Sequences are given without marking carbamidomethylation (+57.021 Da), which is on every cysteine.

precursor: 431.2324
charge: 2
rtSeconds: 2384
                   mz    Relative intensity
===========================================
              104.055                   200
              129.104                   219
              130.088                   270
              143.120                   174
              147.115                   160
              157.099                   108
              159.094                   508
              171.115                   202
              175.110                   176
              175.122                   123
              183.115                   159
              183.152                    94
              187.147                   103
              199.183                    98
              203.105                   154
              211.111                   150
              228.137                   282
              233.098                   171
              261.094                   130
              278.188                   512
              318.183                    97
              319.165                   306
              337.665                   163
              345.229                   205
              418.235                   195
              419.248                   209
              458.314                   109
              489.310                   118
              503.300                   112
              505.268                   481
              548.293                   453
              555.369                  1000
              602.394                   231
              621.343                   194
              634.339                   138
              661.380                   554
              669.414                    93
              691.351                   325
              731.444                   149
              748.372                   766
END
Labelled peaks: {"147.115": "y1", "319.165": "y3", "418.235": "y4", "505.268": "y5", "691.351": "y6", "748.372": "y7", "171.115": "b2", "129.104": "y1-18", "130.088": "y1-17", "337.665": "y6-17(2+)", "143.120": "a2", "159.094": "imm. W"}
ID: LGWSVGDK
ID confidence: very strong
Runners-up: nothing close
Mods: none
Error: +12.8 ppm
Intensity explained: 38%
Cleavages seen: 6 of 7
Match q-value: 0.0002
Precursor neutral mass: 860.450 Da
Order not fixed by the main ion series: G6-D7

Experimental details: The sample: material: bacterial cells; medium: meat simulation medium; time: exponential growth phase. Protein cleavage by trypsin. Recorded with HCD fragmentation (instrument: Q Exactive HF-X).